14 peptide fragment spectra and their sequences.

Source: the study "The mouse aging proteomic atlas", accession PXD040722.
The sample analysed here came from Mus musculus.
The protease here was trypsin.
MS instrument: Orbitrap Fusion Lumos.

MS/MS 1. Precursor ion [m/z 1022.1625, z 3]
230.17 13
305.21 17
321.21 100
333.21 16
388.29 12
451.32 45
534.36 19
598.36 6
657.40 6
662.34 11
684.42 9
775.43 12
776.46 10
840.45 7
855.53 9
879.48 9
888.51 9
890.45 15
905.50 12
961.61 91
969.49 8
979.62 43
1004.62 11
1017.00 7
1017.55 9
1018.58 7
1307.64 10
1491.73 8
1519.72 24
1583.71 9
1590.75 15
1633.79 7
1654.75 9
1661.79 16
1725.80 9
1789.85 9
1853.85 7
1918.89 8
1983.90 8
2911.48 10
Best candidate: [+304.2071]-C[+45.9877]RPSLPSESM[+15.9949]EAAQELENQM[+15.9949]K[+304.2071]
P(correct): 90%
Runners-up: n/a
From protein: Transmembrane protein 120A (Tmem120a, Q8C1E7)
Explained peaks: 451.32 (y_1+); 598.36 (y_2+); 840.45 (y_4+); 969.49 (y_5+); 1307.64 (b_9+); 1583.71 (b_11+); 1654.75 (b_12+); 1725.80 (b_13+); 1853.85 (b_14+); 534.36 (y_2-CH4SO+); 776.46 (y_4-CH4SO+); 905.50 (y_5-CH4SO+); 1018.58 (y_6-CH4SO+); 890.45 (b_5-NH3+); 1519.72 (b_11-CH4SO+); 1590.75 (b_12-CH4SO+); 1661.79 (b_13-CH4SO+); 1789.85 (b_14-CH4SO+); 1918.89 (b_15-CH4SO+); 305.21 (cleaved tag)

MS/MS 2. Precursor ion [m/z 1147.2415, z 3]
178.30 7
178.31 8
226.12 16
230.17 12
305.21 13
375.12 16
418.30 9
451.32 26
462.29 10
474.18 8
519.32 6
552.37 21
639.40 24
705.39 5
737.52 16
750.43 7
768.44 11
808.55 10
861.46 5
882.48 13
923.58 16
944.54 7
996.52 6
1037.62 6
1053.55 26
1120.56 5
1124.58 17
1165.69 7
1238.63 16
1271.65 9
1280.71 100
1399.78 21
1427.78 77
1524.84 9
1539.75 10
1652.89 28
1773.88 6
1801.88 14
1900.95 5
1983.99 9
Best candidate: [+304.2071]-K[+304.2071]ADNQDFPQC[+45.9877]VTAENAGNNESTK[+304.2071]
P(correct): 90%
Runners-up: n/a
From protein: Protein ITPRID2 (Itprid2, Q922B9)
Explained peaks: 451.32 (y_1+); 552.37 (y_2+); 639.40 (y_3+); 768.44 (y_4+); 882.48 (y_5+); 996.52 (y_6+); 1053.55 (y_7+); 1124.58 (y_8+); 1238.63 (y_9+); 1539.75 (y_12+); 737.52 (b_1+); 808.55 (b_2+); 923.58 (b_3+); 462.29 (b_3++); 1037.62 (b_4+); 519.32 (b_4++); 1165.69 (b_5+); 1280.71 (b_6+); 1427.78 (b_7+); 1524.84 (b_8+); 1652.89 (b_9+); 1801.88 (b_10+); 1900.95 (b_11+); 750.43 (y_4-H2O+); 705.39 (b_7-H2O++); 1983.99 (b_12-H2O+); 1399.78 (a_7+); 1773.88 (a_10+); 226.12 (int(PQ)); 375.12 (int(PQC[+45.9877])); 474.18 (int(PQC[+45.9877]V)); 305.21 (cleaved tag)

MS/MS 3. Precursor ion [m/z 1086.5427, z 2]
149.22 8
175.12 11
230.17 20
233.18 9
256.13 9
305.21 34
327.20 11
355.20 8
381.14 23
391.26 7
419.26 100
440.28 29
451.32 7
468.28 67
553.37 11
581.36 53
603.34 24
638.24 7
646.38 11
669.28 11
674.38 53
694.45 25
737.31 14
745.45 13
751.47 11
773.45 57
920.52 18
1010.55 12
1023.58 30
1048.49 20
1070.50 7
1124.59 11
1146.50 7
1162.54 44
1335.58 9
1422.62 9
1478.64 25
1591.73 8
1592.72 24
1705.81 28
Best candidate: [+304.2071]-YLIGSGDNPTIVQEGC[+45.9877]R
P(correct): 90%
Runners-up: n/a
From protein: Ankyrin repeat and LEM domain-containing protein 2 (Ankle2, Q6P1H6)
Explained peaks: 175.12 (y_1+); 381.14 (y_3+); 638.24 (y_5+); 737.31 (y_6+); 1048.49 (y_9+); 1162.54 (y_10+); 1478.64 (y_14+); 1591.73 (y_15+); 468.28 (b_1+); 581.36 (b_2+); 694.45 (b_3+); 751.47 (b_4+); 1010.55 (b_7+); 1124.59 (b_8+); 440.28 (a_1+); 553.37 (a_2+); 305.21 (cleaved tag)

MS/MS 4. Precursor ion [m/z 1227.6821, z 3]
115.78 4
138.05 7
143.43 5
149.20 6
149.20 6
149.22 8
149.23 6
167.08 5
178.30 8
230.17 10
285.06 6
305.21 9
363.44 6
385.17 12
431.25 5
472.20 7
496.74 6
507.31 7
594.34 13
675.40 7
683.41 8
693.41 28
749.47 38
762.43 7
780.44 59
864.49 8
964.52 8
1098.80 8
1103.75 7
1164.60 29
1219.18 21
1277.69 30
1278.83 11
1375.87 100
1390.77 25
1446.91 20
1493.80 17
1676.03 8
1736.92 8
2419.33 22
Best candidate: (+304.21)-TTSVSPSAELLPDSTSEEVAPPK(+304.21)PPLPGIR
P(correct): 90%
Runners-up: n/a
Mods: a TMTpro tag on the N-terminus and a TMTpro tag on K23; Elemental formula: C151[13C]14H272N36[15N]4O53; Backbone bonds with an ion: 11 of 29; From protein: CRK SH3-binding GNRP (Rapgef1, Q3UHC1)
Explained peaks: 749.47 (y_7+); 1375.87 (y_10+); 1446.91 (y_11+); 507.31 (b_2+); 594.34 (b_3+); 693.41 (b_4+); 780.44 (b_5+); 964.52 (b_7+); 1164.60 (b_9+); 1277.69 (b_10+); 1390.77 (b_11+); 675.40 (b_4-H2O+); 762.43 (b_5-H2O+); 385.17 (int(PSAE)); 305.21 (cleaved tag)

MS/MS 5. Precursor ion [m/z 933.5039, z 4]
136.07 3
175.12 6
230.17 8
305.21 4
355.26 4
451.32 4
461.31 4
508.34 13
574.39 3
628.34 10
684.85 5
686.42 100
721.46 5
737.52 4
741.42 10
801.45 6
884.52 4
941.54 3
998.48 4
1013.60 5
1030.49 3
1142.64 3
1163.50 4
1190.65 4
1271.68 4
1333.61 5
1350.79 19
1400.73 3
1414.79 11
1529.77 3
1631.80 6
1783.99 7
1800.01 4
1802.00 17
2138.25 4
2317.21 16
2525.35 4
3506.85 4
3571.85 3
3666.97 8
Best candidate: (+304.21)-K(+304.21)M(+15.99)LTGSGDPK(+304.21)EEEEEELVDPLTTVR
P(correct): 90%
Runners-up: n/a
Mods: a TMTpro tag on the N-terminus, a TMTpro tag on K1, oxidation on M2 and a TMTpro tag on K10; Elemental formula: C142[13C]21H271N33[15N]6O56S; Backbone bonds with an ion: 10 of 24; From protein: Cytochrome b-c1 complex subunit 6, mitochondrial (Uqcrh, P99028)
Explained peaks: 175.12 (y_1+); 686.42 (y_6+); 801.45 (y_7+); 1013.60 (y_9+); 1142.64 (y_10+); 1271.68 (y_11+); 1400.73 (y_12+); 1529.77 (y_13+); 2317.21 (y_17+); 737.52 (b_1+); 1414.79 (b_8+); 1350.79 (b_8-CH4SO+); 2525.35 (b_15-CH4SO+); 305.21 (cleaved tag)

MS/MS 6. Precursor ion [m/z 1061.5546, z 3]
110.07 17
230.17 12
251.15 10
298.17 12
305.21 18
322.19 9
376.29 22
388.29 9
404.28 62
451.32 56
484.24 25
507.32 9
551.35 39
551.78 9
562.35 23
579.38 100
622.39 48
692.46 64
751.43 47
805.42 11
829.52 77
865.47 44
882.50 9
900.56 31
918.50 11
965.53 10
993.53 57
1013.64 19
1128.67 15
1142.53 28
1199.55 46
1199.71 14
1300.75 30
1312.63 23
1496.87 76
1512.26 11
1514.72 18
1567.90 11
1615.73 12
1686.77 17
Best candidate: [+304.2071]-VFAENQC[+45.9877]GLSDTAPVTADLAHIQK[+304.2071]
P(correct): 90%
Runners-up: n/a
From protein: Myosin-binding protein H-like (Mybphl, Q5FW53)
Explained peaks: 451.32 (y_1+); 579.38 (y_2+); 692.46 (y_3+); 829.52 (y_4+); 900.56 (y_5+); 1013.64 (y_6+); 507.32 (y_6++); 1128.67 (y_7+); 1199.71 (y_8+); 1300.75 (y_9+); 1496.87 (y_11+); 1567.90 (y_12+); 404.28 (b_1+); 551.35 (b_2+); 622.39 (b_3+); 751.43 (b_4+); 865.47 (b_5+); 993.53 (b_6+); 1142.53 (b_7+); 1199.55 (b_8+); 1312.63 (b_9+); 1615.73 (b_12+); 1686.77 (b_13+); 562.35 (y_2-NH3+); 376.29 (a_1+); 965.53 (a_6+); 251.15 (int(HI)); 298.17 (int(PVT)); 322.19 (int(LAH)); 484.24 (int(PVTAD)); 110.07 (imm H); 305.21 (cleaved tag)

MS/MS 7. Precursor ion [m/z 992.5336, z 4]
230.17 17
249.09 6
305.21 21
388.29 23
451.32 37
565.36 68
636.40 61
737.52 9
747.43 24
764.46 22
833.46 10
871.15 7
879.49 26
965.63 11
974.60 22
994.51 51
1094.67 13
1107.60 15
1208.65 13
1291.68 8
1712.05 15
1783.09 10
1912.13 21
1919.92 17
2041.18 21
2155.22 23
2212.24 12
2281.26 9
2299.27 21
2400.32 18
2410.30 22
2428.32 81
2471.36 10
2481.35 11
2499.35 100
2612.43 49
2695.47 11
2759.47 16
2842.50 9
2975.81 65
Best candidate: (+304.21)-K(+304.21)VEEANK(+304.21)AEENGSEALM(+15.99)TLDDQANK(+304.21)
P(correct): 99%
Runners-up: n/a
Mods: a TMTpro tag on the N-terminus, a TMTpro tag on K1, a TMTpro tag on K7, oxidation on M17 and a TMTpro tag on K25; Elemental formula: C143[13C]28H284N36[15N]8O59S; Backbone bonds with an ion: 21 of 24; From protein: Disabled homolog 2 (Dab2, P98078)
Explained peaks: 451.32 (y_1+); 565.36 (y_2+); 636.40 (y_3+); 764.46 (y_4+); 879.49 (y_5+); 994.51 (y_6+); 1107.60 (y_7+); 1208.65 (y_8+); 737.52 (b_1+); 965.63 (b_3+); 1094.67 (b_4+); 1712.05 (b_7+); 1783.09 (b_8+); 1912.13 (b_9+); 2041.18 (b_10+); 2155.22 (b_11+); 2212.24 (b_12+); 2299.27 (b_13+); 2428.32 (b_14+); 2499.35 (b_15+); 2612.43 (b_16+); 2759.47 (b_17+); 747.43 (y_4-NH3+); 1291.68 (y_9-CH4SO+); 2281.26 (b_13-H2O+); 2410.30 (b_14-H2O+); 2481.35 (b_15-H2O+); 2695.47 (b_17-CH4SO+); 2842.50 (b_18-H2O+); 2400.32 (a_14+); 2471.36 (a_15+); 249.09 (int(M(+15.99)T)); 305.21 (cleaved tag)

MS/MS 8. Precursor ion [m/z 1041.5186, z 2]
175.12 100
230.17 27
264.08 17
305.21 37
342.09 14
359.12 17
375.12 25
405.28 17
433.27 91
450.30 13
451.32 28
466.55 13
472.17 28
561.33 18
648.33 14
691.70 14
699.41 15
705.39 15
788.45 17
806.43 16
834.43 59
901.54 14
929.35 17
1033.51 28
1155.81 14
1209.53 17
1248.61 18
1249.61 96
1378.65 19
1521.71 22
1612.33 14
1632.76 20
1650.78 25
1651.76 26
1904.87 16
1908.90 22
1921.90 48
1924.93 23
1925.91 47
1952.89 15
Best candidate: [+304.2071]-QQGSEPC[+45.9877]QILSLTGDR
P(correct): 90%
Runners-up: n/a
From protein: Nucleoporin Nup43 (Nup43, P59235)
Explained peaks: 175.12 (y_1+); 648.33 (y_6+); 1248.61 (y_11+); 433.27 (b_1+); 561.33 (b_2+); 705.39 (b_4+); 834.43 (b_5+); 405.28 (a_1+); 806.43 (a_5+); 375.12 (int(PC[+45.9877]Q)); 305.21 (cleaved tag)

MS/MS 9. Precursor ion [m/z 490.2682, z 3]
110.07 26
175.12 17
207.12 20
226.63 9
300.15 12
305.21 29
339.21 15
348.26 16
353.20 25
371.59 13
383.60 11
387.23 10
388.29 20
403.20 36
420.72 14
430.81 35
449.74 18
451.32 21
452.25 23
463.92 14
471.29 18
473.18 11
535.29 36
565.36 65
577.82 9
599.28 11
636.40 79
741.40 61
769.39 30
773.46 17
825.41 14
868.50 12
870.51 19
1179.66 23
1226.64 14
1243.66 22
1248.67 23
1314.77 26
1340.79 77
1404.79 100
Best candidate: (+304.21)-M(+15.99)M(+15.99)PHANK(+304.21)
P(correct): 99%
Runners-up: n/a
Mods: a TMTpro tag on the N-terminus, oxidation on M1, oxidation on M2 and a TMTpro tag on K7; Elemental formula: C50[13C]14H107N13[15N]4O17S2; Backbone bonds with an ion: 6 of 6; From protein: Apolipoprotein A-IV (Apoa4, P06728)
Explained peaks: 451.32 (y_1+); 565.36 (y_2+); 636.40 (y_3+); 773.46 (y_4+); 387.23 (y_4++); 870.51 (y_5+); 452.25 (b_1+); 599.28 (b_2+); 535.29 (b_2-CH4SO+); 769.39 (b_4-CH4SO+); 110.07 (imm H); 305.21 (cleaved tag)

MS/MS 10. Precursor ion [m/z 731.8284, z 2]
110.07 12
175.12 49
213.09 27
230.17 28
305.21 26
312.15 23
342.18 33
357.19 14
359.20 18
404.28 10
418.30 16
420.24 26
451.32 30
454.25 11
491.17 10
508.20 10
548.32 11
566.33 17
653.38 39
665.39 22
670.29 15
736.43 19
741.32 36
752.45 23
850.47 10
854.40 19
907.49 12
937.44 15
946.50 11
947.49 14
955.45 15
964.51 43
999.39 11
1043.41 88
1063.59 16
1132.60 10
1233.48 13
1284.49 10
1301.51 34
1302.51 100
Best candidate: [+304.2071]-DTC[+45.9877]ALTC[+45.9877]PSR
P(correct): 90%
Runners-up: n/a
From protein: Signal peptide, CUB and EGF-like domain-containing protein 3 (Scube3, Q66PY1)
Explained peaks: 175.12 (y_1+); 359.20 (y_3+); 508.20 (y_4+); 1043.41 (y_9+); 420.24 (b_1+); 670.29 (b_3+); 741.32 (b_4+); 854.40 (b_5+); 955.45 (b_6+); 342.18 (y_3-NH3+); 491.17 (y_4-NH3+); 937.44 (b_6-H2O+); 305.21 (cleaved tag)

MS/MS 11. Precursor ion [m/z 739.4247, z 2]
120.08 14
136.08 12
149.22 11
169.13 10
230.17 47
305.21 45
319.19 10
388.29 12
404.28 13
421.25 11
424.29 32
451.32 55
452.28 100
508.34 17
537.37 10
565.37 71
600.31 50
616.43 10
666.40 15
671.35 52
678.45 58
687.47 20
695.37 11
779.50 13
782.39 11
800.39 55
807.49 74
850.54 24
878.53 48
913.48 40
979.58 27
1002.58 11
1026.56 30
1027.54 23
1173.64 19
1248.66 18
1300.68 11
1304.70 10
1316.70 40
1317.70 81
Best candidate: [+304.2071]-FLLEAC[+45.9877]K[+304.2071]
P(correct): 85%
Runners-up: n/a
Explained peaks: 451.32 (y_1+); 600.31 (y_2+); 671.35 (y_3+); 800.39 (y_4+); 913.48 (y_5+); 1026.56 (y_6+); 452.28 (b_1+); 565.37 (b_2+); 678.45 (b_3+); 807.49 (b_4+); 878.53 (b_5+); 782.39 (y_4-H2O+); 424.29 (a_1+); 537.37 (a_2+); 779.50 (a_4+); 850.54 (a_5+); 120.08 (imm F); 305.21 (cleaved tag)

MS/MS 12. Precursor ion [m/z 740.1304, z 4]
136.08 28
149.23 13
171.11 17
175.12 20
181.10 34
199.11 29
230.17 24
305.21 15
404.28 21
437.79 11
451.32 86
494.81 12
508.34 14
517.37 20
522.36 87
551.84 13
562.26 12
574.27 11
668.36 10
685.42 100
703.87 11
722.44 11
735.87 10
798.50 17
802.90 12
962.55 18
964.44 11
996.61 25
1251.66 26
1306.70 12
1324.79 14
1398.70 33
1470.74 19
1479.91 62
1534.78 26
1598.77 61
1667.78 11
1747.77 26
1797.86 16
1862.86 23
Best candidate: [+304.2071]-K[+304.2071]HNNC[+45.9877]M[+15.9949]AEC[+45.9877]LTPTIYAK[+304.2071]
P(correct): 90%
Runners-up: n/a
From protein: Creatine kinase S-type, mitochondrial (Ckmt2, Q6P8J7)
Explained peaks: 451.32 (y_1+); 522.36 (y_2+); 685.42 (y_3+); 798.50 (y_4+); 996.61 (y_6+); 437.79 (b_2++); 494.81 (b_3++); 551.84 (b_4++); 1251.66 (b_5+); 1398.70 (b_6+); 1598.77 (b_8+); 1747.77 (b_9+); 1534.78 (b_8-CH4SO+); 735.87 (prec-NH3++++); 171.11 (int(TP-CO)); 181.10 (int(TP-H2O)); 199.11 (int(TP)); 136.08 (imm Y); 305.21 (cleaved tag)

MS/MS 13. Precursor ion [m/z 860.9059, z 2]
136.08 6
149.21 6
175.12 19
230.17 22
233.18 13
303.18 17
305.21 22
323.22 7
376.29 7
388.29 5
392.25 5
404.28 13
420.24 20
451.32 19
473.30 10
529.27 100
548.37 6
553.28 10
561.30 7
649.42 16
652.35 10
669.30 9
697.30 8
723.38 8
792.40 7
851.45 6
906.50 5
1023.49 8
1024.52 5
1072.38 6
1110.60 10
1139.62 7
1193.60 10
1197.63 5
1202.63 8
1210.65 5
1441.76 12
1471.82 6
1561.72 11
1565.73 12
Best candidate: [+304.2071]-DC[+45.9877]GAPC[+45.9877]EPTK[+304.2071]
P(correct): 90%
Runners-up: n/a
From protein: Frizzled-1 (Fzd1, O70421)
Explained peaks: 451.32 (y_1+); 649.42 (y_3+); 1024.52 (y_6+); 420.24 (b_1+); 697.30 (b_4+); 1072.38 (b_7+); 392.25 (a_1+); 669.30 (a_4+); 305.21 (cleaved tag)

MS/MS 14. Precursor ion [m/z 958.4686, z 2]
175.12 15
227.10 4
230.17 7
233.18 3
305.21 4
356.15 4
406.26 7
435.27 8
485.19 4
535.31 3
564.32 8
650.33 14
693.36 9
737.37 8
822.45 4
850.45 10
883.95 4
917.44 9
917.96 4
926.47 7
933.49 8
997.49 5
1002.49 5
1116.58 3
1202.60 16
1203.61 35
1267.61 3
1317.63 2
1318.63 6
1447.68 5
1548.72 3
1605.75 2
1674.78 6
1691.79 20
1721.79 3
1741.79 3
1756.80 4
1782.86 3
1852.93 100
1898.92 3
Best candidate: (+304.21)-TEDSLM(+15.99)PEEEFLR
P(correct): 99%
Runners-up: n/a
Mods: a TMTpro tag on the N-terminus and oxidation on M6; Elemental formula: C76[13C]7H131N17[15N]2O30S; Backbone bonds with an ion: 10 of 12; From protein: Splicing factor 3A subunit 1 (Sf3a1, Q8K4Z5)
Explained peaks: 175.12 (y_1+); 435.27 (y_3+); 564.32 (y_4+); 693.36 (y_5+); 406.26 (b_1+); 535.31 (b_2+); 650.33 (b_3+); 737.37 (b_4+); 850.45 (b_5+); 997.49 (b_6+); 1002.49 (y_8-CH4SO+); 1202.60 (y_10-CH4SO+); 1317.63 (y_11-CH4SO+); 933.49 (b_6-CH4SO+); 822.45 (a_5+); 926.47 (prec-CH4SO++); 356.15 (int(PEE)); 485.19 (int(PEEE)); 305.21 (cleaved tag)